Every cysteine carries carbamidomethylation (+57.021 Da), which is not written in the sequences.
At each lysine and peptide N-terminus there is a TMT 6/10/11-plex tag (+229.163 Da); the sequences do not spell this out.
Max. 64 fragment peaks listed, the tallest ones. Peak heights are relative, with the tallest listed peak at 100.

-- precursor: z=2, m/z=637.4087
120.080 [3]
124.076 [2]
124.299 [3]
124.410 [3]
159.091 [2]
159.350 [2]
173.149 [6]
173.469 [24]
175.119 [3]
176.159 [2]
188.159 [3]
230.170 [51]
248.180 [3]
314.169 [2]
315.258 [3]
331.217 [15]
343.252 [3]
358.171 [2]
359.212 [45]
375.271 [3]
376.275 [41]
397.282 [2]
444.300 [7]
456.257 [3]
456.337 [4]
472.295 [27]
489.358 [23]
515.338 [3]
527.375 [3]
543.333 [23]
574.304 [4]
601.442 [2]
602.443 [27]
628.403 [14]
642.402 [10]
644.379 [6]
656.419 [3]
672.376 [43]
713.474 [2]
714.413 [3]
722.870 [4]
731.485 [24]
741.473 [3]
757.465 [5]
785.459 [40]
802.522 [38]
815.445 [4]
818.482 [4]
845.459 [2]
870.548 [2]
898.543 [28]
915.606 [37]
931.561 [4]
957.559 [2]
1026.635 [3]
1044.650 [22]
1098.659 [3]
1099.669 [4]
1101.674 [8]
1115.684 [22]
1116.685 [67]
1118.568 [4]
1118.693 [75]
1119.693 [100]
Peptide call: ELAELLK
How sure: moderate, 80%
Other possibilities: ELAEILK, very weak, 20%
Precursor neutral mass: 1272.803 Da
Peak assignments, assuming the first: {"intact tag": 230.170, "b1": 359.212, "b4": 672.376, "y1": 376.275, "b5": 785.459, "y5": 802.522, "y6": 915.606, "b6": 898.543, "b2": 472.295, "y3": 602.443, "y4": 731.485, "y2": 489.358, "b3": 543.333, "a1": 331.217, "p-H2O++": 628.403, "a2": 444.300, "a4": 644.379, "a5": 757.465, "a3": 515.338, "y4-H2O": 713.474, "a6": 870.548, "LAE internal": 314.169}

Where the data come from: Organism(s): Thermochaetoides thermophila. The enzyme used for digestion was trypsin. MS2 spectra: HCD, acquired on Q Exactive Plus.